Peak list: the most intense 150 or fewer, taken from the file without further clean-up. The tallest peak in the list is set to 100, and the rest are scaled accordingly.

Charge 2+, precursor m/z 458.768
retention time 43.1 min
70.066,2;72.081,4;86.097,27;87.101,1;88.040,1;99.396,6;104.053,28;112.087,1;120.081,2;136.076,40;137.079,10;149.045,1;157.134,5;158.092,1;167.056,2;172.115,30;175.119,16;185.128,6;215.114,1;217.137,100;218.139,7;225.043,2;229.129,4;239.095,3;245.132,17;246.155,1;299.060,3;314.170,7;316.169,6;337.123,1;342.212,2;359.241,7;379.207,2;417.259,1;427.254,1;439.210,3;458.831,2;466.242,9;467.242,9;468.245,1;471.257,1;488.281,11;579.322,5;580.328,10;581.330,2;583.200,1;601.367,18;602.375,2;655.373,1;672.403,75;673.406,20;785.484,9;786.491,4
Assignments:
175.12 → y1+
246.16 → y2+
359.24 → y3+
488.28 → y4+
601.37 → y5+
672.40 → y6+
785.48 → y7+
245.13 → b2+
316.17 → b3+
158.09 → y1-NH3+
229.13 → y2-NH3+
342.21 → y3-NH3+
471.26 → y4-NH3+
655.37 → y6-NH3+
217.14 → a2+
157.13 → internal-IA-CO
185.13 → internal-IA
314.17 → internal-ALE
427.25 → internal-IALE
86.10 → imm(L/I)
104.05 → imm(M)
112.09 → imm(R-NH3)
87.10 → imm(L/I) M+1
218.14 → a2+ M+1
602.38 → y5+ M+1
673.41 → y6+ M+1
786.49 → y7+ M+1
Likeliest peptide: MIALELAR 99%
Formula: C40H73N11O11S | Intensity explained: 71% | Bonds covered: 7 of 7 | Species: Xenopus laevis | Order not shown by the fragments: none

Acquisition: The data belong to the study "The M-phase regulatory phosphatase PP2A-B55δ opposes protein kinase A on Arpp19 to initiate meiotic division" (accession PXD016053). organism=Xenopus laevis. The study asks which phosphatase dephosphorylates Arpp19 at serine 109 to release Xenopus oocytes from prophase arrest in response to progesterone, and identifies PP2A-B55δ. Proteomic analysis by LC-MS/MS was used in support of this work. Cleavage enzyme: trypsin. Mass spectrometer: Q Exactive Plus.